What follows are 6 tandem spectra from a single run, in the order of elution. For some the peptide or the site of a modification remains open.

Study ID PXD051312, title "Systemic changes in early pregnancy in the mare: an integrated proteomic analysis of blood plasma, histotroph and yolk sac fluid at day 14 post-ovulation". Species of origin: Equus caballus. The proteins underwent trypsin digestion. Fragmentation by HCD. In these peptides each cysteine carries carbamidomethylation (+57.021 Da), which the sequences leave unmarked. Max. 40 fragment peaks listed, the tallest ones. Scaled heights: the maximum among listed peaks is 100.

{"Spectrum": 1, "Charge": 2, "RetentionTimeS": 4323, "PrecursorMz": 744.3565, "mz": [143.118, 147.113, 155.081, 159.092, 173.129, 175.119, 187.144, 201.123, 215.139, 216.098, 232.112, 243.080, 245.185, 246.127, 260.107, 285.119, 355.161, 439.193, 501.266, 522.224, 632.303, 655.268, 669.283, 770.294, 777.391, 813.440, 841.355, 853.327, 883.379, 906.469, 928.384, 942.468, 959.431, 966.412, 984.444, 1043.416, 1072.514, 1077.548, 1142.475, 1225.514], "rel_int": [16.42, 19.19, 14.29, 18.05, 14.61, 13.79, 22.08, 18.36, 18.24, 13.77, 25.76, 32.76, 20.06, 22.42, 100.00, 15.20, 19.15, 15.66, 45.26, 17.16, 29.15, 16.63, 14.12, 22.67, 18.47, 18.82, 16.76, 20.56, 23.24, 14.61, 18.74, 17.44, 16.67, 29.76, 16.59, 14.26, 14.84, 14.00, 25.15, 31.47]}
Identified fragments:
m/z 232.112: a2
m/z 245.185: y2
m/z 260.107: b2
m/z 439.193: internal HSVD
m/z 841.355: b7
m/z 928.384: b8
m/z 1142.475: b10
m/z 1225.514: b11-H2O
Candidates:
- VCIDSEHSVDTLL (0.85)
Monoisotopic mass: 1486.6974 Da
Error: +0.7 ppm
Source protein: Copper transport protein ATOX1 (A0A9L0RWE3)
Specificity: one end was not made by the enzyme
Residues whose order the peaks leave open: V1-C2, I3-H7, V9-D10

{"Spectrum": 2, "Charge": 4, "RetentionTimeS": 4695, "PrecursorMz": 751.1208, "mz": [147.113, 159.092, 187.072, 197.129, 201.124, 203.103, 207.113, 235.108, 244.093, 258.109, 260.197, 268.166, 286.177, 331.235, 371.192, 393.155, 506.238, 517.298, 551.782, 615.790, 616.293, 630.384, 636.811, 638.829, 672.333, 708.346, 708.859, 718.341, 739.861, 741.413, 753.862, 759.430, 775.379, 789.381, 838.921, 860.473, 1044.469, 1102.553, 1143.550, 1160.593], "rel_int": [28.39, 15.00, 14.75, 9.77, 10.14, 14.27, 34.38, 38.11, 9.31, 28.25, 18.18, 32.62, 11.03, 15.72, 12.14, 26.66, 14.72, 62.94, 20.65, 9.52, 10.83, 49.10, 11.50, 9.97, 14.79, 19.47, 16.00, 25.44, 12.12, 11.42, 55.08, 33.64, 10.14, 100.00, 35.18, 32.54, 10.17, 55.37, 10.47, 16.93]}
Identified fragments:
m/z 147.113: y1
m/z 187.072: internal GE
m/z 201.124: internal LS
m/z 207.113: a2
m/z 235.108: b2
m/z 244.093: internal NE
m/z 258.109: internal GEA
m/z 260.197: y2
m/z 331.235: y3
m/z 371.192: internal IGEA
m/z 517.298: y5
m/z 630.384: y6
m/z 718.341: b12^2+
m/z 741.413: y7-H2O
m/z 753.862: b13^2+
m/z 759.430: y7
m/z 789.381: b14^2+
m/z 838.921: b15^2+
m/z 860.473: y8
m/z 1143.550: y11-NH3
Candidates:
- YALSVGYRHIDCAAVYGNETEIGEALK with an M+2 precursor (0.99)
Monoisotopic mass: 2998.4495 Da
Residues whose order the peaks leave open: Y1-A2, L3-C12, Y16-E19, G23-E24

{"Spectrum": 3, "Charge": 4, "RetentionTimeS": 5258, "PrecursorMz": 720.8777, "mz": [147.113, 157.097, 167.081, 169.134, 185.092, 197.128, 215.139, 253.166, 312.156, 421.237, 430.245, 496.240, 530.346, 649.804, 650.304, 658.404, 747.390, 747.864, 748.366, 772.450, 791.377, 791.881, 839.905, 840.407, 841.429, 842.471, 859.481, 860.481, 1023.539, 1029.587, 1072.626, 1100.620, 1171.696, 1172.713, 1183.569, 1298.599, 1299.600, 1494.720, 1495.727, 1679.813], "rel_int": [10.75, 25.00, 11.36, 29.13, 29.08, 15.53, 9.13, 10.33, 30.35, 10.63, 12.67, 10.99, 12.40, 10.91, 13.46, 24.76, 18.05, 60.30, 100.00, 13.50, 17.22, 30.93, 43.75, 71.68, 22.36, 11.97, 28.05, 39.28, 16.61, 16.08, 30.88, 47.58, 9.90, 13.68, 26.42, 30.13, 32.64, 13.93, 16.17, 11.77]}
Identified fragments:
m/z 147.113: y1
m/z 157.097: internal PS-CO
m/z 167.081: internal PS-H2O
m/z 169.134: internal VP-CO
m/z 185.092: internal PS
m/z 197.128: internal VP
m/z 253.166: b2-NH3
m/z 312.156: internal PVD
m/z 421.237: b7-H2O^2+
m/z 430.245: b7^2+
m/z 496.240: internal PSPVD
m/z 530.346: b4
m/z 649.804: y10^2+
m/z 650.304: y10^2+ M+1
m/z 658.404: b5
m/z 747.390: y6
m/z 747.864: y12^2+
m/z 748.366: y12^2+ M+1
m/z 772.450: b6
m/z 791.377: y13^2+
m/z 791.881: y13^2+ M+1
m/z 839.905: y14^2+
m/z 840.407: y14^2+ M+1
m/z 859.481: b7
m/z 860.481: y7
m/z 1023.539: y8
m/z 1029.587: b9
m/z 1072.626: a10
m/z 1100.620: b10
m/z 1183.569: y9
m/z 1298.599: y10
m/z 1299.600: y10 M+1
m/z 1494.720: y12
m/z 1495.727: y12 M+1
Candidates:
- LRFLQNSLGAVPSPVDCYLCNRGLK with an M+3 precursor (0.99)
Monoisotopic mass: 2876.4789 Da
Residues whose order the peaks leave open: L1-L4, L8-G9, P14-V15, C20-L24

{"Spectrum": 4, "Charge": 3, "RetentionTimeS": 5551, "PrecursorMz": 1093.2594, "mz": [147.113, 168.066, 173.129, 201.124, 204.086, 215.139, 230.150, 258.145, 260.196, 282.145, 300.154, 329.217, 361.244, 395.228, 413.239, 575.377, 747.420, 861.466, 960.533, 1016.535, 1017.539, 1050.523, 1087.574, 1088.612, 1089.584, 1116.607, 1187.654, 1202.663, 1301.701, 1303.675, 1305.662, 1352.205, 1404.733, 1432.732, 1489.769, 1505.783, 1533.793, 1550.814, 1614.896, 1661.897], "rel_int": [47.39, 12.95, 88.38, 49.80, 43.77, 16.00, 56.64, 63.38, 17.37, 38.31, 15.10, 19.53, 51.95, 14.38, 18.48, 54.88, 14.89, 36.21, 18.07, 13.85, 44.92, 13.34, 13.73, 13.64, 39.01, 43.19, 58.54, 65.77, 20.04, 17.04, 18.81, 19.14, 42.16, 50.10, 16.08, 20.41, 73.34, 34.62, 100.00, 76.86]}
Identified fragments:
m/z 147.113: y1
m/z 173.129: a2
m/z 201.124: b2
m/z 215.139: internal TI
m/z 230.150: a3
m/z 258.145: b3
m/z 260.196: y2
m/z 282.145: internal PTT-H2O
m/z 300.154: internal PTT
m/z 361.244: y3
m/z 413.239: internal PTTI
m/z 575.377: y5
m/z 747.420: y7
m/z 861.466: y8
m/z 960.533: y9
m/z 1017.539: b10
m/z 1089.584: y10
m/z 1116.607: b11
m/z 1187.654: b12
m/z 1202.663: y11
m/z 1301.701: b13
m/z 1404.733: a14
m/z 1432.732: b14
m/z 1505.783: a15
m/z 1533.793: b15
m/z 1614.896: y15
m/z 1661.897: b16
Candidates:
- SIGVGFATRQVANMTKPTTIIEVNGDTITIK with an M+2 precursor (0.99)
Monoisotopic mass: 3274.7595 Da
Source protein: Fatty acid binding protein 3 (FABP3, F6Q6W4)
Residues whose order the peaks leave open: S1-I2, V4-Q10, P17-I20, G25-D26, T27-I28

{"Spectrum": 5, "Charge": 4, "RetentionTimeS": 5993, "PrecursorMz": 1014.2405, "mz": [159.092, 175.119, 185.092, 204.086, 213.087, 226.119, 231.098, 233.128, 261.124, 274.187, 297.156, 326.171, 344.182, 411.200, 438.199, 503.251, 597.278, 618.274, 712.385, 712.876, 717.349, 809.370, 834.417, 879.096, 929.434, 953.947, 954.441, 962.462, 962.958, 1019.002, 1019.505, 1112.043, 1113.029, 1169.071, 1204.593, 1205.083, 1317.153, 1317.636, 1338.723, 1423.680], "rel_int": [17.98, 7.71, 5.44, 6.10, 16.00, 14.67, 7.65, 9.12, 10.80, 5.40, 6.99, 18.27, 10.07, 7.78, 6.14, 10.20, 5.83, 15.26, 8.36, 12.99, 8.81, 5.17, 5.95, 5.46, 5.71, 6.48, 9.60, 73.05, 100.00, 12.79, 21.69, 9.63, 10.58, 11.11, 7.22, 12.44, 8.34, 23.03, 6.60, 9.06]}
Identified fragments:
m/z 159.092: immonium W
m/z 175.119: y1
m/z 213.087: b2-H2O
m/z 231.098: b2
m/z 274.187: y2
m/z 297.156: internal PQA
m/z 326.171: b3-H2O
m/z 344.182: b3
m/z 411.200: internal PQAN
m/z 438.199: internal PDPQ
m/z 503.251: internal PYLE
m/z 597.278: internal PQANW
m/z 618.274: internal PYLED
m/z 712.385: y12^2+
m/z 717.349: internal PYLEDV
m/z 953.947: y16-NH3^2+
m/z 954.441: y16-NH3^2+ M+1
m/z 962.462: y16^2+
m/z 962.958: y16^2+ M+1
m/z 1019.002: y17^2+
m/z 1019.505: y17^2+ M+1
m/z 1112.043: y18^2+
m/z 1169.071: y19^2+
m/z 1204.593: y20^2+
m/z 1317.153: y22^2+
Candidates:
- ETIFPYLEDVPDPQANWIPCQDSNRFGYTPVQVR with an M+2 precursor (0.75)
- ETIFPYLEDVPDPQAN[+0.9840]WIPCQDSNRFGYTPVQVR with an M+1 precursor (0.05)
- ETIFPYLEDVPDPQ[+0.9840]ANWIPCQDSNRFGYTPVQVR with an M+1 precursor (0.05)
The 1 Da shift has two readings: isotope or deamidation.

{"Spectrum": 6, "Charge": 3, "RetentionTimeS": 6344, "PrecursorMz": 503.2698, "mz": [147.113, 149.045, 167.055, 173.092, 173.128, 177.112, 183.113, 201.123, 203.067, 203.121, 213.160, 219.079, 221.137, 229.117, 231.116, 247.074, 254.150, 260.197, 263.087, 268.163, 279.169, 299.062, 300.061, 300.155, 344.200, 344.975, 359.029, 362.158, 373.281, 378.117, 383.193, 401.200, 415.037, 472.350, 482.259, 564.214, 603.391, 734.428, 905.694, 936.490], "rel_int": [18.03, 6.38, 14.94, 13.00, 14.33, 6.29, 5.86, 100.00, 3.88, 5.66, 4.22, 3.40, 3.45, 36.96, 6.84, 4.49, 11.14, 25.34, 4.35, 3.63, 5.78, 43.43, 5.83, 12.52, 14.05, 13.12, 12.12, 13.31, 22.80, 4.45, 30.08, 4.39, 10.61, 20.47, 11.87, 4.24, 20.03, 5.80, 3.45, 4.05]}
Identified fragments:
m/z 147.113: y1
m/z 173.092: internal AT
m/z 201.123: a2
m/z 203.067: internal SD
m/z 203.121: internal MV-CO
m/z 213.160: internal VL
m/z 219.079: internal DM-CO
m/z 229.117: b2
m/z 231.116: internal MV
m/z 247.074: internal DM
m/z 260.197: y2
m/z 263.087: internal MM
m/z 300.155: b3
m/z 344.200: internal MVL
m/z 362.158: internal MMV
m/z 373.281: y3
m/z 378.117: internal DMM
m/z 383.193: b4-H2O
m/z 401.200: b4
m/z 472.350: y4
m/z 482.259: b5-H2O
m/z 603.391: y5
m/z 734.428: y6
m/z 936.490: y8
Candidates:
- DLATVASDMMVLLK with an M+1 precursor (0.99)
Monoisotopic mass: 1505.7833 Da
Source protein: Carboxypeptidase (SCPEP1, F7ACF3)
Residues whose order the peaks leave open: D1-L2, V5-A6, S7-D8